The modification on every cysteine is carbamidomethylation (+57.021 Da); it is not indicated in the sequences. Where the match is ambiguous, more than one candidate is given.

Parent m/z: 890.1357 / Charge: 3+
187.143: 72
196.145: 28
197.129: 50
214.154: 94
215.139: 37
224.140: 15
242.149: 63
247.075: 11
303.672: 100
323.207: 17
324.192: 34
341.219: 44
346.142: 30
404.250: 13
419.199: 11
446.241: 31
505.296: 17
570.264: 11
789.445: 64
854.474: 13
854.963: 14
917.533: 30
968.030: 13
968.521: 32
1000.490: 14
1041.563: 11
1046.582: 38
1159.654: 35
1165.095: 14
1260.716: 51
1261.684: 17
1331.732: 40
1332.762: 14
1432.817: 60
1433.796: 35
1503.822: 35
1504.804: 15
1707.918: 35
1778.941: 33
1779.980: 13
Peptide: QLVMDFGVAGFATATIEKGQVTGSLK
Est. probability: 99%
Error: -3.3 ppm
Cleavages seen: 16 of 25
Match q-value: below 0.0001
Source protein: Aspartate--tRNA(Asp/Asn) ligase (aspS1, Q8DSG3)
Protein positions: 342-367
Organism: Streptococcus mutans
Precursor neutral mass: 2667.385 Da
Fragment ions:
187.143: 72 <internal-TI-CO>
196.145: 28 <unassigned>
197.129: 50 <internal-TI-H2O>
214.154: 94 <a2+>
215.139: 37 <internal-TI>
224.140: 15 <b2-H2O+>
242.149: 63 <b2+>
247.075: 11 <internal-MD>
303.672: 100 <unassigned>
323.207: 17 <b3-H2O+>
324.192: 34 <b3-NH3+>
341.219: 44 <b3+>
346.142: 30 <internal-VMD>
404.250: 13 <y4+>
419.199: 11 <unassigned>
446.241: 31 <unassigned>
505.296: 17 <y5+>
570.264: 11 <b5-NH3+>
789.445: 64 <y8+>
854.474: 13 <y17++>
854.963: 14 <unassigned>
917.533: 30 <y9+>
968.030: 13 <y20++>
968.521: 32 <unassigned>
1000.490: 14 <b10-H2O+>
1041.563: 11 <y21++>
1046.582: 38 <y10+>
1159.654: 35 <y11+>
1165.095: 14 <unassigned>
1260.716: 51 <y12+>
1261.684: 17 <y25-H2O++>
1331.732: 40 <y13+>
1332.762: 14 <unassigned>
1432.817: 60 <y14+>
1433.796: 35 <unassigned>
1503.822: 35 <y15+>
1504.804: 15 <unassigned>
1707.918: 35 <y17+>
1778.941: 33 <y18+>
1779.980: 13 <unassigned>

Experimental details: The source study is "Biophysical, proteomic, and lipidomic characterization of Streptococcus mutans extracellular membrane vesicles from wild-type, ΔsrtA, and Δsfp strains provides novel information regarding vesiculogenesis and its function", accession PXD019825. Organism(s): Streptococcus mutans serotype C. Sample details: material: cytoplasmic membrane; medium: Terleckyj defined medium; genotype: wild type. Digestion: trypsin. Spectra from Q Exactive HF.